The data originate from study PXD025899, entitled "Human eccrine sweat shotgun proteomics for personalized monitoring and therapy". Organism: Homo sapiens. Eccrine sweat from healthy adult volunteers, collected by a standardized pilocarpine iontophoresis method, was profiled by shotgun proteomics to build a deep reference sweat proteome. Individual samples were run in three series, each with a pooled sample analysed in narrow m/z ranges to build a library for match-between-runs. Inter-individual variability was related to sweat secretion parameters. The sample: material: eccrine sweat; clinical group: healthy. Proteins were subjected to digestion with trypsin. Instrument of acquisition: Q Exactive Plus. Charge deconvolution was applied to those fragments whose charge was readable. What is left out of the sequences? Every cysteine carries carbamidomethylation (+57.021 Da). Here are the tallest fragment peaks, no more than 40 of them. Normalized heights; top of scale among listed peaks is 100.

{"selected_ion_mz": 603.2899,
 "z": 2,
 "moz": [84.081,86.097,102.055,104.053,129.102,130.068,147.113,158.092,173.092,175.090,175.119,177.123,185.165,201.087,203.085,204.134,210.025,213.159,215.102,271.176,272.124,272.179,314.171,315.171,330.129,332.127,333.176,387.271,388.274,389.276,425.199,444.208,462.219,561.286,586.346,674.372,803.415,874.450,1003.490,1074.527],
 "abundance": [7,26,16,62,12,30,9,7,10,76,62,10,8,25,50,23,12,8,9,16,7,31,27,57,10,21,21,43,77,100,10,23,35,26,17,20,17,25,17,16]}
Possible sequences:
- MAEAELVQ[Deamidated]EGK 0.99
Mods: deamidation on Q8
Formula: C50H84N12O20S
Theoretical neutral mass: 1204.5646 Da
Explained intensity: 55%
Cleavages seen: 10 of 10
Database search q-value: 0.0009
Protein: Caspase-14 (CASP14, P31944)
Neutral mass: 1204.565 Da
Order taken from the database: none
Explained peaks: 147.11 (y1) | 204.13 (y2) | 333.18 (y3) | 462.22 (y4) | 561.29 (y5) | 674.37 (y6) | 803.42 (y7) | 874.45 (y8) | 1003.49 (y9) | 1074.53 (y10) | 203.09 (b2) | 332.13 (b3) | 129.10 (y1-H2O) | 444.21 (y4-H2O) | 175.09 (a2) | 173.09 (int AE-CO) | 185.17 (int LV-CO) | 201.09 (int AE) | 213.16 (int LV) | 272.12 (int AEA) | 314.17 (int AEL) | 330.13 (int EAE) | 84.08 (imm. K-NH3) | 86.10 (imm. L/I) | 102.06 (imm. E) | 104.05 (imm. M)